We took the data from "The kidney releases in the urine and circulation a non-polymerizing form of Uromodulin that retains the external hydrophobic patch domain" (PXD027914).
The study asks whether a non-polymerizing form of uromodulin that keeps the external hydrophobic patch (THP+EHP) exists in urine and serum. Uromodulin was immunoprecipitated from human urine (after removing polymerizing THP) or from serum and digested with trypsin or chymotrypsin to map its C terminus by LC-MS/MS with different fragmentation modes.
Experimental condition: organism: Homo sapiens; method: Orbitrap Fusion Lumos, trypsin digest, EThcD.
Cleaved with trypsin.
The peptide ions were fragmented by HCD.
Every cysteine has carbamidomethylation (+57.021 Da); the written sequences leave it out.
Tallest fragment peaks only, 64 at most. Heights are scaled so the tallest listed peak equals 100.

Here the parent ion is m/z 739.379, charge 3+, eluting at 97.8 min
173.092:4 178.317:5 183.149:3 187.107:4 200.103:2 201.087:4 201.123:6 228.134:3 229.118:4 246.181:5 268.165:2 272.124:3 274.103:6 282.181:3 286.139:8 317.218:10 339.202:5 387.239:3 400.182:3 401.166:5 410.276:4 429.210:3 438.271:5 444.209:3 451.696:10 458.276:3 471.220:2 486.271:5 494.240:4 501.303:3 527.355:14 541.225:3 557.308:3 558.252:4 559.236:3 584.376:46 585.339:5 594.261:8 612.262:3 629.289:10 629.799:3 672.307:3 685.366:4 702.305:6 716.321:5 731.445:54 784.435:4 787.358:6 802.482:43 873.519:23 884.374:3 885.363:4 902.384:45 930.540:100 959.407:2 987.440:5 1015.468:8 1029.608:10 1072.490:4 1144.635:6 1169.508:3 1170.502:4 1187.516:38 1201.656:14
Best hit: AEKDNASADIGDVGAAFGPIAVK
Conf.: firm, 99%
Elemental formula: C96H154N26O34
Bonds covered: 18 of 22
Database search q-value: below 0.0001
Neutral mass: 2215.115 Da
Peak labels: 173.092 [a_2+], 200.103 [int(GAA)], 201.087 [b_2+], 201.123 [int(DI-CO)], 228.134 [int(VGA)], 229.118 [int(DI)], 246.181 [y_2+], 268.165 [int(GPI)], 272.124 [int(GDV)], 274.103 [int(SAD)], 282.181 [int(PIA)], 286.139 [int(DIG)], 317.218 [y_3+], 339.202 [int(GPIA)], 401.166 [int(DIGD)], 429.210 [int(KDNA)], 444.209 [b_4+], 451.696 [b_9++], 527.355 [y_5+], 541.225 [b_5-NH3+], 558.252 [b_5+], 584.376 [y_6+], 594.261 [b_12++], 612.262 [b_6-NH3+], 629.289 [b_6+], 672.307 [b_14++], 716.321 [b_7+], 731.445 [y_7+], 787.358 [b_8+], 802.482 [y_8+], 873.519 [y_9+], 884.374 [b_9-H2O+], 885.363 [b_9-NH3+], 902.384 [b_9+], 930.540 [y_10+], 1015.468 [b_10+], 1029.608 [y_11+], 1072.490 [b_11+], 1144.635 [y_12+], 1169.508 [b_12-H2O+], 1170.502 [b_12-H2O+ 13C], 1187.516 [b_12+], 1201.656 [y_13+]